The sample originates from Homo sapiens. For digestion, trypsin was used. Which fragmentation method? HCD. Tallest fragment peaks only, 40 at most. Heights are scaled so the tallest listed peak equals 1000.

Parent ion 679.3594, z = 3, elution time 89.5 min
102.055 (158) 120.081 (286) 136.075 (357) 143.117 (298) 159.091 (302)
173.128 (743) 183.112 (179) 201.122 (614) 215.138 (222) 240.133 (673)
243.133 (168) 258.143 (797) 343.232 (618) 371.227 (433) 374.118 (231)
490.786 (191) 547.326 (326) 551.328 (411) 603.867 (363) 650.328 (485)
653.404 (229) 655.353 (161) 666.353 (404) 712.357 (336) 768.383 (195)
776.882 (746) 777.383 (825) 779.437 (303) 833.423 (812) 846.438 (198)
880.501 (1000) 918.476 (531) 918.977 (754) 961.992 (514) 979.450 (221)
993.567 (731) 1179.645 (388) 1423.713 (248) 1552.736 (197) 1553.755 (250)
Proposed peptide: LSGLIEDEWITIDKFTR, 0.99
Modified residues: none; Calculated monoisotopic mass: 2035.0626 Da; Bonds covered: 11 of 16; From protein: tRNA (guanosine(18)-2'-O)-methyltransferase TARBP1 (TARBP1, Q13395); Taxon: Homo sapiens; Measured neutral mass: 2035.056 Da; Order taken from the database: D7-E8, I10-T11, K14-R17
Interpreted peaks: 777.383 y12 2+ M+1, 833.423 y13 2+, 258.143 b3, 918.977 y15 2+ M+1, 776.882 y12 2+, 173.128 a2, 993.567 y8, 240.133 b3-H2O, 343.232 a4, 201.122 b2, 918.476 y15 2+, 961.992 y16 2+, 371.227 b4, 551.328 y4, 666.353 y5, 1179.645 y9, 712.357 y11 2+, 779.437 y6, 159.091 Imm-W, 120.081 Imm-F, 1423.713 y11, 374.118 internal EDE, 215.138 internal IT, 183.112 b2-H2O, 243.133 internal IE, 102.055 Imm-E